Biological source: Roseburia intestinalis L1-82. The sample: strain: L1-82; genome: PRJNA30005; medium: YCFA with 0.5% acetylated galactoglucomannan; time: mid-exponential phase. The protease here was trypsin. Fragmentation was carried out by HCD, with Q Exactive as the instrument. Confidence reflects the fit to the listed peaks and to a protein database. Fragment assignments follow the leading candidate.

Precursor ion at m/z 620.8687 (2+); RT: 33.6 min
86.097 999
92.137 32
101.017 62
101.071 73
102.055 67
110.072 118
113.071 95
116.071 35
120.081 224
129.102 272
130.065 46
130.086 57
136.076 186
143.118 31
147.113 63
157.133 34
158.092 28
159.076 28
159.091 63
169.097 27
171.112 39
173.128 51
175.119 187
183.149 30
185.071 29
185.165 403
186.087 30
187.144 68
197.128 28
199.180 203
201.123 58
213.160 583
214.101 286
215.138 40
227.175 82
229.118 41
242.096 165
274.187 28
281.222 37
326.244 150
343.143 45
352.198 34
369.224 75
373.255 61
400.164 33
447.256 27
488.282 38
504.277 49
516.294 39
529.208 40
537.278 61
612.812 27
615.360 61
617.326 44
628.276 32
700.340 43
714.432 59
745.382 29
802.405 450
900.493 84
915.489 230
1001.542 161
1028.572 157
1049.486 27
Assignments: y1 +R = 175.119, y2 +V = 274.187, y3 +V = 373.255, y4 +D = 488.282, y5 +E = 617.326, y6 +Q = 745.382, y7 +G = 802.405, y8 +I = 915.489, y9 +L = 1028.572, b2 +VL = 213.160, b3 +L = 326.244, y1-17 = 158.092, a2 = 185.165, internal IG-28 = 143.118, internal IG = 171.112, internal GQ = 186.087, internal LL-28 = 199.180, internal LL = 227.175, Imm-L/I = 86.097, Imm-Q = 101.071, Imm-E = 102.055
Peptide candidates:
- VLLIGQEDVVR, probability 99%
PTMs: none
Elemental formula: C55H97N15O17
From protein: Phosphate acyltransferase (plsX, C7GEW6)
Location: 56-66
Protein's organism: Roseburia intestinalis
Measured neutral mass: 1239.723 Da
Stretches of unproven order: V1-L2